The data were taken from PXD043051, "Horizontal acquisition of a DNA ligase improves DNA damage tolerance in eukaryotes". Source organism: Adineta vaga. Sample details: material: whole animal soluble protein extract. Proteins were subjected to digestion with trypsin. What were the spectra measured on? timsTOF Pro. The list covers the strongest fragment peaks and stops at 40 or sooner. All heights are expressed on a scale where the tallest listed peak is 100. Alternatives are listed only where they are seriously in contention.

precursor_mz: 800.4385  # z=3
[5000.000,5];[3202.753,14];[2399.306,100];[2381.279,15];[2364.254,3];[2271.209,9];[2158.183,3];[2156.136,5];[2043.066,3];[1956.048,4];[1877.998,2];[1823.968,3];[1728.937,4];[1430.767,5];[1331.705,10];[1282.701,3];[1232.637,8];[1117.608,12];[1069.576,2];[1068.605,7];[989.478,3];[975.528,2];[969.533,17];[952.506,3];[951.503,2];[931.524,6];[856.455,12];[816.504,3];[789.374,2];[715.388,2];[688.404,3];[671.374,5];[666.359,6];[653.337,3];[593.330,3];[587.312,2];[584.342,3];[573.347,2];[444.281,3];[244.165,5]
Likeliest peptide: KDSINLQGLVIDWDKLMSVPK, probability 65% or KDSINLQGLIVDWDKLMSVPK, probability 10%
Two adjacent residues could be the other way round.
Neutral mass: 2398.294 Da
Labelled peaks, taking the likeliest candidate: 244.17 = y2 | 666.36 = y11 2+ | 671.37 = b6 | 856.46 = b8 | 952.51 = b9-NH3 | 969.53 = b9 | 1068.61 = b10 | 1069.58 = b19-H2O 2+ | 1331.71 = y11 | 1430.77 = y12 | 1728.94 = y15 | 1956.05 = y17 | 2156.14 = b19 | 2271.21 = y20 | 2399.31 = prec